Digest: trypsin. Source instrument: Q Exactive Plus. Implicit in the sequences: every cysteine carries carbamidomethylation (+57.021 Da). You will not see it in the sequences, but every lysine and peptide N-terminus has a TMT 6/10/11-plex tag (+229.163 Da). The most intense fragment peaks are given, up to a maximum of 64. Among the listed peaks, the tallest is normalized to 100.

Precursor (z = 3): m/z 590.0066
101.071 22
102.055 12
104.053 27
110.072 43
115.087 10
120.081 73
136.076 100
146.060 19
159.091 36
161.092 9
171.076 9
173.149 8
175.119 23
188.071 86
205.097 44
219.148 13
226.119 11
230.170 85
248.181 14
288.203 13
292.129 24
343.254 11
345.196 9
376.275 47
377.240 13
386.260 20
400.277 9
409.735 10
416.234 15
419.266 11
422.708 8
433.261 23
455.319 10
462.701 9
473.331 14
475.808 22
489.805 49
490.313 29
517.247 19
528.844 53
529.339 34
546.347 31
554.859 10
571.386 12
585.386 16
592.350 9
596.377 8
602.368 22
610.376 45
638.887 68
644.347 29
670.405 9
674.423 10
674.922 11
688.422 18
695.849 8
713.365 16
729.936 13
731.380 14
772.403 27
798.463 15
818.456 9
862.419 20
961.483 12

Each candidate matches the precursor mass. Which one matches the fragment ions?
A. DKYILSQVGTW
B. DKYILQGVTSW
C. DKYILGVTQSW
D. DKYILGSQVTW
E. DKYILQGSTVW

B
How many b and y ions match? 5 for A, 9 for B, 7 for C, 5 for D and 7 for E.

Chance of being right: 99%
Fragment matches: 205.097 (y1), 292.129 (y2), 345.196 (b1), 433.261 (b3^2), 489.805 (b4^2), 546.347 (b5^2), 610.376 (b6^2), 638.887 (b7^2), 688.422 (b8^2), 772.403 (y7-H2O), 729.936 (b9-H2O^2), 101.071 (Q immonium), 136.076 (Y immonium), 159.091 (W immonium), 230.170 (intact tag)